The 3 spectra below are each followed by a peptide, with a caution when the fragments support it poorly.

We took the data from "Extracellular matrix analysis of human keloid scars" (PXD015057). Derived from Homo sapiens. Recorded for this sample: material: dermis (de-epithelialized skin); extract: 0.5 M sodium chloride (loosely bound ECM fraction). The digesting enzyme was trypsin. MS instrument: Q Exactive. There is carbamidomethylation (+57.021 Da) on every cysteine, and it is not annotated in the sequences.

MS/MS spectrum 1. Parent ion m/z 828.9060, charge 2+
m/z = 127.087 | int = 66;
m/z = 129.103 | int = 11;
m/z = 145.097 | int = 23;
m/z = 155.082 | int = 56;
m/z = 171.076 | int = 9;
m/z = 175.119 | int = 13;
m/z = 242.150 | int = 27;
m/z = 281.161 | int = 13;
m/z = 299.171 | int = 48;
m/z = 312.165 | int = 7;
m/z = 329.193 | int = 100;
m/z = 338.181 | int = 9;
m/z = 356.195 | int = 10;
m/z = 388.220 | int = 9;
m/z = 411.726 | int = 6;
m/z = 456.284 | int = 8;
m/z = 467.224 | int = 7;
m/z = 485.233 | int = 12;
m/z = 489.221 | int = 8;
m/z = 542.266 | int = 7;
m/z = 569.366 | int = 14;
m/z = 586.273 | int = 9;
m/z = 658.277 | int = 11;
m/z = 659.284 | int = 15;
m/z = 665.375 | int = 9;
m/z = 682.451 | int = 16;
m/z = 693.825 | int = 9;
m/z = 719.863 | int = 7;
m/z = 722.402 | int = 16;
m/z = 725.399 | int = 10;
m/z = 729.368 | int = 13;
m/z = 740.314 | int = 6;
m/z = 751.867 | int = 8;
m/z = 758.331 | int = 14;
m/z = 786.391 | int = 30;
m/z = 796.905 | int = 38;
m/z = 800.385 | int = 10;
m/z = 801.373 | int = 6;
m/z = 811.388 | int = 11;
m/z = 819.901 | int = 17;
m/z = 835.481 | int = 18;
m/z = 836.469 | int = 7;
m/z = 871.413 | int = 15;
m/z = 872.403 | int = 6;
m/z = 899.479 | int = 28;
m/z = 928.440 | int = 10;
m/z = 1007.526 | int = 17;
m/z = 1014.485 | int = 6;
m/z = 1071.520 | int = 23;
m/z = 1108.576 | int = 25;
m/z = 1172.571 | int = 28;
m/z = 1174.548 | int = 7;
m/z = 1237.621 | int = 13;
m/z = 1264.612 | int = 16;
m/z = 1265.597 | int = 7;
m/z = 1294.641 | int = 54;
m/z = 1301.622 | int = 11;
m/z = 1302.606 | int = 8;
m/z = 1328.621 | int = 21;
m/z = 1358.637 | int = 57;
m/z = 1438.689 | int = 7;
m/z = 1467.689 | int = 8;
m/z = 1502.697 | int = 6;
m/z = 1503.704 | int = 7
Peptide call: GP[Oxidation]KGETGDLGPM[Oxidation]GVPGR
Assignment confidence: possible, 40%
Could also be: GP[Oxidation]KGETGDLGP[Oxidation]MGVPGR [unlikely, 30%]
Matched peaks for the leading candidate:
m/z = 127.087 | int = 66 | annotation = internal-GP-CO;
m/z = 129.103 | int = 11 | annotation = none;
m/z = 145.097 | int = 23 | annotation = none;
m/z = 155.082 | int = 56 | annotation = internal-GP;
m/z = 171.076 | int = 9 | annotation = b2;
m/z = 175.119 | int = 13 | annotation = y1;
m/z = 242.150 | int = 27 | annotation = internal-P[Oxidation]K;
m/z = 281.161 | int = 13 | annotation = b3-H2O;
m/z = 299.171 | int = 48 | annotation = b3;
m/z = 312.165 | int = 7 | annotation = y3-NH3;
m/z = 329.193 | int = 100 | annotation = y3;
m/z = 338.181 | int = 9 | annotation = b4-H2O;
m/z = 356.195 | int = 10 | annotation = b4;
m/z = 388.220 | int = 9 | annotation = none;
m/z = 411.726 | int = 6 | annotation = none;
m/z = 456.284 | int = 8 | annotation = none;
m/z = 467.224 | int = 7 | annotation = b5-H2O;
m/z = 485.233 | int = 12 | annotation = b5;
m/z = 489.221 | int = 8 | annotation = none;
m/z = 542.266 | int = 7 | annotation = none;
m/z = 569.366 | int = 14 | annotation = none;
m/z = 586.273 | int = 9 | annotation = b6;
m/z = 658.277 | int = 11 | annotation = none;
m/z = 659.284 | int = 15 | annotation = none;
m/z = 665.375 | int = 9 | annotation = y7-CH4SO;
m/z = 682.451 | int = 16 | annotation = none;
m/z = 693.825 | int = 9 | annotation = none;
m/z = 719.863 | int = 7 | annotation = none;
m/z = 722.402 | int = 16 | annotation = none;
m/z = 725.399 | int = 10 | annotation = none;
m/z = 729.368 | int = 13 | annotation = y7;
m/z = 740.314 | int = 6 | annotation = b8-H2O;
m/z = 751.867 | int = 8 | annotation = none;
m/z = 758.331 | int = 14 | annotation = b8;
m/z = 786.391 | int = 30 | annotation = y8;
m/z = 796.905 | int = 38 | annotation = parent-CH4SO^2;
m/z = 800.385 | int = 10 | annotation = y16^2;
m/z = 801.373 | int = 6 | annotation = none;
m/z = 811.388 | int = 11 | annotation = none;
m/z = 819.901 | int = 17 | annotation = parent-H2O^2;
m/z = 835.481 | int = 18 | annotation = y9-CH4SO;
m/z = 836.469 | int = 7 | annotation = none;
m/z = 871.413 | int = 15 | annotation = b9;
m/z = 872.403 | int = 6 | annotation = none;
m/z = 899.479 | int = 28 | annotation = y9;
m/z = 928.440 | int = 10 | annotation = b10;
m/z = 1007.526 | int = 17 | annotation = y11-CH4SO;
m/z = 1014.485 | int = 6 | annotation = y10;
m/z = 1071.520 | int = 23 | annotation = y11;
m/z = 1108.576 | int = 25 | annotation = y12-CH4SO;
m/z = 1172.571 | int = 28 | annotation = y12;
m/z = 1174.548 | int = 7 | annotation = none;
m/z = 1237.621 | int = 13 | annotation = y13-CH4SO;
m/z = 1264.612 | int = 16 | annotation = b14-CH4SO;
m/z = 1265.597 | int = 7 | annotation = none;
m/z = 1294.641 | int = 54 | annotation = y14-CH4SO;
m/z = 1301.622 | int = 11 | annotation = y13;
m/z = 1302.606 | int = 8 | annotation = none;
m/z = 1328.621 | int = 21 | annotation = b14;
m/z = 1358.637 | int = 57 | annotation = y14;
m/z = 1438.689 | int = 7 | annotation = none;
m/z = 1467.689 | int = 8 | annotation = none;
m/z = 1502.697 | int = 6 | annotation = none;
m/z = 1503.704 | int = 7 | annotation = none

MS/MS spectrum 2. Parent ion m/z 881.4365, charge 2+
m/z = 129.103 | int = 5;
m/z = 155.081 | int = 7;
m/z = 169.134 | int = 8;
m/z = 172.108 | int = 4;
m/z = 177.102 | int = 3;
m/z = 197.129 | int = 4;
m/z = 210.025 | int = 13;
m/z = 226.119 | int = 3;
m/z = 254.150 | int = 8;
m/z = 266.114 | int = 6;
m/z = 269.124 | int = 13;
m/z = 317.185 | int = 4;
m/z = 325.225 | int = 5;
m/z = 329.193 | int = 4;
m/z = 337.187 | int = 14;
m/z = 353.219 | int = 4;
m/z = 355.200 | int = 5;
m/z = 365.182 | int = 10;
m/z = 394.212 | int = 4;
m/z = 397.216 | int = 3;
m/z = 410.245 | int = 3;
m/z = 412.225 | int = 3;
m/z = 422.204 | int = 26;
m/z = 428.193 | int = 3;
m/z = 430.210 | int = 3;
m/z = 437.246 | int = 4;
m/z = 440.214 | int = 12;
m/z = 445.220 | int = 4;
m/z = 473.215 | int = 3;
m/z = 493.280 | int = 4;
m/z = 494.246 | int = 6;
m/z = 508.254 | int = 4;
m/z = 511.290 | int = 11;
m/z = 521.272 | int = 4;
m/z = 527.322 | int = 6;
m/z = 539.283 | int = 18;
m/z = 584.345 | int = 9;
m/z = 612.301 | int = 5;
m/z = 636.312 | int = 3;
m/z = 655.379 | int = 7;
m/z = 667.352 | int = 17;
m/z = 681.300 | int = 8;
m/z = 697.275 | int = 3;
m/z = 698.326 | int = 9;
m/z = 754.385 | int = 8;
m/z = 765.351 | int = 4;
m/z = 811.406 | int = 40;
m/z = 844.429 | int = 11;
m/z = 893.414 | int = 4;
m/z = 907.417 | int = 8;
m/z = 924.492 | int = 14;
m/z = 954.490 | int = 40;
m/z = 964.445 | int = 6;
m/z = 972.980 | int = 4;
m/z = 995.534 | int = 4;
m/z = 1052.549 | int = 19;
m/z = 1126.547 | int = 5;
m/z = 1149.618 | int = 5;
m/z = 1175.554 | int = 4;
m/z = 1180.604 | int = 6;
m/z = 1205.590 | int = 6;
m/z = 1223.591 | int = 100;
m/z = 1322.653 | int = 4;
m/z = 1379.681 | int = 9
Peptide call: EGPVGVPGDP[Oxidation]GEAGPIGP[Oxidation]K
Assignment confidence: likely, 65%
Could also be: EGPVGVPGDP[Oxidation]GEAGP[Oxidation]IGPK [unlikely, 5%]
Matched peaks for the leading candidate:
m/z = 129.103 | int = 5 | annotation = y1-H2O;
m/z = 155.081 | int = 7 | annotation = internal-GP;
m/z = 169.134 | int = 8 | annotation = internal-PV-CO;
m/z = 172.108 | int = 4 | annotation = none;
m/z = 177.102 | int = 3 | annotation = none;
m/z = 197.129 | int = 4 | annotation = internal-PV;
m/z = 210.025 | int = 13 | annotation = none;
m/z = 226.119 | int = 3 | annotation = internal-AGP;
m/z = 254.150 | int = 8 | annotation = internal-GPV;
m/z = 266.114 | int = 6 | annotation = b3-H2O;
m/z = 269.124 | int = 13 | annotation = none;
m/z = 317.185 | int = 4 | annotation = y3;
m/z = 325.225 | int = 5 | annotation = none;
m/z = 329.193 | int = 4 | annotation = none;
m/z = 337.187 | int = 14 | annotation = none;
m/z = 353.219 | int = 4 | annotation = internal-PVGV;
m/z = 355.200 | int = 5 | annotation = none;
m/z = 365.182 | int = 10 | annotation = b4-H2O;
m/z = 394.212 | int = 4 | annotation = none;
m/z = 397.216 | int = 3 | annotation = none;
m/z = 410.245 | int = 3 | annotation = none;
m/z = 412.225 | int = 3 | annotation = none;
m/z = 422.204 | int = 26 | annotation = b5-H2O;
m/z = 428.193 | int = 3 | annotation = none;
m/z = 430.210 | int = 3 | annotation = none;
m/z = 437.246 | int = 4 | annotation = none;
m/z = 440.214 | int = 12 | annotation = b5;
m/z = 445.220 | int = 4 | annotation = none;
m/z = 473.215 | int = 3 | annotation = none;
m/z = 493.280 | int = 4 | annotation = none;
m/z = 494.246 | int = 6 | annotation = none;
m/z = 508.254 | int = 4 | annotation = none;
m/z = 511.290 | int = 11 | annotation = a6;
m/z = 521.272 | int = 4 | annotation = b6-H2O;
m/z = 527.322 | int = 6 | annotation = y5;
m/z = 539.283 | int = 18 | annotation = b6;
m/z = 584.345 | int = 9 | annotation = y6;
m/z = 612.301 | int = 5 | annotation = y13^2;
m/z = 636.312 | int = 3 | annotation = none;
m/z = 655.379 | int = 7 | annotation = y7;
m/z = 667.352 | int = 17 | annotation = none;
m/z = 681.300 | int = 8 | annotation = none;
m/z = 697.275 | int = 3 | annotation = none;
m/z = 698.326 | int = 9 | annotation = none;
m/z = 754.385 | int = 8 | annotation = none;
m/z = 765.351 | int = 4 | annotation = none;
m/z = 811.406 | int = 40 | annotation = none;
m/z = 844.429 | int = 11 | annotation = none;
m/z = 893.414 | int = 4 | annotation = none;
m/z = 907.417 | int = 8 | annotation = none;
m/z = 924.492 | int = 14 | annotation = none;
m/z = 954.490 | int = 40 | annotation = y10;
m/z = 964.445 | int = 6 | annotation = none;
m/z = 972.980 | int = 4 | annotation = none;
m/z = 995.534 | int = 4 | annotation = none;
m/z = 1052.549 | int = 19 | annotation = none;
m/z = 1126.547 | int = 5 | annotation = y12;
m/z = 1149.618 | int = 5 | annotation = none;
m/z = 1175.554 | int = 4 | annotation = none;
m/z = 1180.604 | int = 6 | annotation = none;
m/z = 1205.590 | int = 6 | annotation = y13-H2O;
m/z = 1223.591 | int = 100 | annotation = y13;
m/z = 1322.653 | int = 4 | annotation = y14;
m/z = 1379.681 | int = 9 | annotation = y15

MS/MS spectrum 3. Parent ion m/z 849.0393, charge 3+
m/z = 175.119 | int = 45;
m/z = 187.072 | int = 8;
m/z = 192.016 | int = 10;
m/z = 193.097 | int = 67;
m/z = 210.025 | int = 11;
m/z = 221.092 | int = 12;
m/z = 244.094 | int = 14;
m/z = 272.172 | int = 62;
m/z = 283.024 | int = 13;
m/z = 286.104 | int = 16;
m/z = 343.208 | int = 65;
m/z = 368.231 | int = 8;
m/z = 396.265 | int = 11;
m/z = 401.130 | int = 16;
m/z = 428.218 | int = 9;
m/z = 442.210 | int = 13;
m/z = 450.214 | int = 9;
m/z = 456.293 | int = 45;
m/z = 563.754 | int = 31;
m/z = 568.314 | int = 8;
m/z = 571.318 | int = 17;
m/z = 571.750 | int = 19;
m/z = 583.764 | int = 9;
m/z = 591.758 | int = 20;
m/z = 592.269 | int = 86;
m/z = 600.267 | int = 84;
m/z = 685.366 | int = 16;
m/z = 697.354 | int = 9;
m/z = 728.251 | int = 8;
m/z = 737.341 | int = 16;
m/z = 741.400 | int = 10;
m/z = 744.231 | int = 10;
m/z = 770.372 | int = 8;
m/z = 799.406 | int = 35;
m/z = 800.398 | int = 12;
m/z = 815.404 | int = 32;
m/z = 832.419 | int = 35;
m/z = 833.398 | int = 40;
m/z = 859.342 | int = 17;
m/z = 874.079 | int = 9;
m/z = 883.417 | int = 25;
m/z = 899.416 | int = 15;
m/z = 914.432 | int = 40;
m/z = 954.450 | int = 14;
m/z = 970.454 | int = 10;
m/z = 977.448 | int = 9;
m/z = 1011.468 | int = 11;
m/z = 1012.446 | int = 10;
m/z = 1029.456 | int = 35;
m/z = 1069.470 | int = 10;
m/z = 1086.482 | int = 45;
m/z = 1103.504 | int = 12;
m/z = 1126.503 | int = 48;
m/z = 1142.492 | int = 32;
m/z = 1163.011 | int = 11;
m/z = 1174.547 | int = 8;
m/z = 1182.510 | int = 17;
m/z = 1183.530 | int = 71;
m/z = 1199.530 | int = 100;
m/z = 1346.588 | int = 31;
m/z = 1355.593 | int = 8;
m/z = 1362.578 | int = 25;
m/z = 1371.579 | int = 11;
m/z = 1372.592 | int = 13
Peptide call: GYPGLKGDEGEAGDP[Oxidation]GDDNNDIAPR
Assignment confidence: likely, 75%
Matched peaks:
m/z = 175.119 | int = 45 | annotation = y1;
m/z = 187.072 | int = 8 | annotation = internal-EG;
m/z = 192.016 | int = 10 | annotation = none;
m/z = 193.097 | int = 67 | annotation = a2;
m/z = 210.025 | int = 11 | annotation = none;
m/z = 221.092 | int = 12 | annotation = b2;
m/z = 244.094 | int = 14 | annotation = internal-AGD;
m/z = 272.172 | int = 62 | annotation = y2;
m/z = 283.024 | int = 13 | annotation = none;
m/z = 286.104 | int = 16 | annotation = internal-GDP[Oxidation];
m/z = 343.208 | int = 65 | annotation = y3;
m/z = 368.231 | int = 8 | annotation = none;
m/z = 396.265 | int = 11 | annotation = none;
m/z = 401.130 | int = 16 | annotation = internal-DP[Oxidation]GD;
m/z = 428.218 | int = 9 | annotation = none;
m/z = 442.210 | int = 13 | annotation = none;
m/z = 450.214 | int = 9 | annotation = b9-H2O^2;
m/z = 456.293 | int = 45 | annotation = y4;
m/z = 563.754 | int = 31 | annotation = none;
m/z = 568.314 | int = 8 | annotation = none;
m/z = 571.318 | int = 17 | annotation = y5;
m/z = 571.750 | int = 19 | annotation = none;
m/z = 583.764 | int = 9 | annotation = none;
m/z = 591.758 | int = 20 | annotation = y11-NH3^2;
m/z = 592.269 | int = 86 | annotation = none;
m/z = 600.267 | int = 84 | annotation = y11^2;
m/z = 685.366 | int = 16 | annotation = y6;
m/z = 697.354 | int = 9 | annotation = none;
m/z = 728.251 | int = 8 | annotation = none;
m/z = 737.341 | int = 16 | annotation = none;
m/z = 741.400 | int = 10 | annotation = none;
m/z = 744.231 | int = 10 | annotation = none;
m/z = 770.372 | int = 8 | annotation = none;
m/z = 799.406 | int = 35 | annotation = y7;
m/z = 800.398 | int = 12 | annotation = none;
m/z = 815.404 | int = 32 | annotation = none;
m/z = 832.419 | int = 35 | annotation = none;
m/z = 833.398 | int = 40 | annotation = none;
m/z = 859.342 | int = 17 | annotation = none;
m/z = 874.079 | int = 9 | annotation = none;
m/z = 883.417 | int = 25 | annotation = none;
m/z = 899.416 | int = 15 | annotation = none;
m/z = 914.432 | int = 40 | annotation = y8;
m/z = 954.450 | int = 14 | annotation = none;
m/z = 970.454 | int = 10 | annotation = none;
m/z = 977.448 | int = 9 | annotation = none;
m/z = 1011.468 | int = 11 | annotation = none;
m/z = 1012.446 | int = 10 | annotation = none;
m/z = 1029.456 | int = 35 | annotation = y9;
m/z = 1069.470 | int = 10 | annotation = none;
m/z = 1086.482 | int = 45 | annotation = y10;
m/z = 1103.504 | int = 12 | annotation = b11;
m/z = 1126.503 | int = 48 | annotation = none;
m/z = 1142.492 | int = 32 | annotation = none;
m/z = 1163.011 | int = 11 | annotation = y23^2;
m/z = 1174.547 | int = 8 | annotation = b12;
m/z = 1182.510 | int = 17 | annotation = y11-NH3;
m/z = 1183.530 | int = 71 | annotation = none;
m/z = 1199.530 | int = 100 | annotation = y11;
m/z = 1346.588 | int = 31 | annotation = b14;
m/z = 1355.593 | int = 8 | annotation = none;
m/z = 1362.578 | int = 25 | annotation = none;
m/z = 1371.579 | int = 11 | annotation = y13;
m/z = 1372.592 | int = 13 | annotation = y13+i